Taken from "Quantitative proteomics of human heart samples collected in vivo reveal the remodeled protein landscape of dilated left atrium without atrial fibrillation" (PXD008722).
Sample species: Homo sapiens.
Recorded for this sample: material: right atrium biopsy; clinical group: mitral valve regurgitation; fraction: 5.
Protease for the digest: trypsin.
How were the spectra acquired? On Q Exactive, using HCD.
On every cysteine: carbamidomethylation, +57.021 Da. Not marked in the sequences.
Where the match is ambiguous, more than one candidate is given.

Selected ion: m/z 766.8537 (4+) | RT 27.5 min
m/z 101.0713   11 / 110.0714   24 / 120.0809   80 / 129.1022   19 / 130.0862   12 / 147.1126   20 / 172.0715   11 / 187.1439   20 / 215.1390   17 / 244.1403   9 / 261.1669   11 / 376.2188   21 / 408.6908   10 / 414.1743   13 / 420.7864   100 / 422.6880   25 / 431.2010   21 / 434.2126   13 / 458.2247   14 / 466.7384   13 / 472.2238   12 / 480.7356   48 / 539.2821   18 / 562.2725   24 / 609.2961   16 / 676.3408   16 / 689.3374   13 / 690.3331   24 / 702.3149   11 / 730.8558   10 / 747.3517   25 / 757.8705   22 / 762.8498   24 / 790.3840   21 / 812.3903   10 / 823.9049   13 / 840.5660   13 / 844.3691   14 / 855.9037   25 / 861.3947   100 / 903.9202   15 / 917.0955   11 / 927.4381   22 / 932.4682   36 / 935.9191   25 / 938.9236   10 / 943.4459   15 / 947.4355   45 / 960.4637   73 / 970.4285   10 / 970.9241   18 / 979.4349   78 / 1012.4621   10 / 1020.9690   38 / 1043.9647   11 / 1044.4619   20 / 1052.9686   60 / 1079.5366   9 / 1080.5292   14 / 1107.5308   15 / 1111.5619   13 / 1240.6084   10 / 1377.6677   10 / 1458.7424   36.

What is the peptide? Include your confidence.
SRW[+3.9949]QQGNVFSCSVM[+15.9949]HEALHNHYTQK
Confidence: high

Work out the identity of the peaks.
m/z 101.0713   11 immonium Q / 110.0714   24 immonium H / 120.0809   80 immonium F / 129.1022   19 y(1)-18 / 130.0862   12 y(1)-17 / 147.1126   20 y(1) / 172.0715   11 internal-GN / 187.1439   20 unknown / 215.1390   17 unknown / 244.1403   9 b(2) / 261.1669   11 unknown / 376.2188   21 y(3) / 408.6908   10 unknown / 414.1743   13 unknown / 420.7864   100 unknown / 422.6880   25 b(7)-17(2+) / 431.2010   21 b(7)(2+) / 434.2126   13 b(3) / 458.2247   14 unknown / 466.7384   13 unknown / 472.2238   12 b(8)-17(2+) / 480.7356   48 b(8)(2+) / 539.2821   18 y(4) / 562.2725   24 b(4) / 609.2961   16 unknown / 676.3408   16 y(5) / 689.3374   13 y(11)(2+) / 690.3331   24 b(5) / 702.3149   11 y(17)(3+) / 730.8558   10 y(12)-64(2+) / 747.3517   25 b(6) / 757.8705   22 unknown / 762.8498   24 y(12)(2+) / 790.3840   21 y(6) / 812.3903   10 y(13)(2+) / 823.9049   13 y(14)-64(2+) / 840.5660   13 unknown / 844.3691   14 b(14)(2+) / 855.9037   25 y(14)(2+) / 861.3947   100 b(7) / 903.9202   15 y(15)-64(2+) / 917.0955   11 unknown / 927.4381   22 y(7) / 932.4682   36 a(8) / 935.9191   25 y(15)(2+) / 938.9236   10 unknown / 943.4459   15 b(8)-17 / 947.4355   45 y(16)-64(2+) / 960.4637   73 b(8) / 970.4285   10 y(16)-18(2+) / 970.9241   18 y(16)-17(2+) / 979.4349   78 y(16)(2+) / 1012.4621   10 unknown / 1020.9690   38 y(17)-64(2+) / 1043.9647   11 y(17)-18(2+) / 1044.4619   20 y(17)-17(2+) / 1052.9686   60 y(17)(2+) / 1079.5366   9 a(9) / 1080.5292   14 unknown / 1107.5308   15 b(9) / 1111.5619   13 y(9) / 1240.6084   10 y(10) / 1377.6677   10 y(11) / 1458.7424   36 unknown.

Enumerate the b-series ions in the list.
b2, b3, b4, b5, b6, b7, b8, b9 and b14.

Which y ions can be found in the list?
y1, y3, y4, y5, y6, y7, y9, y10, y11, y12, y13, y14, y15, y16 and y17.

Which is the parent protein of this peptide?
Immunoglobulin gamma-1 heavy chain (P0DOX5), residues 417 to 441; it is shared, with other genes numbering 2.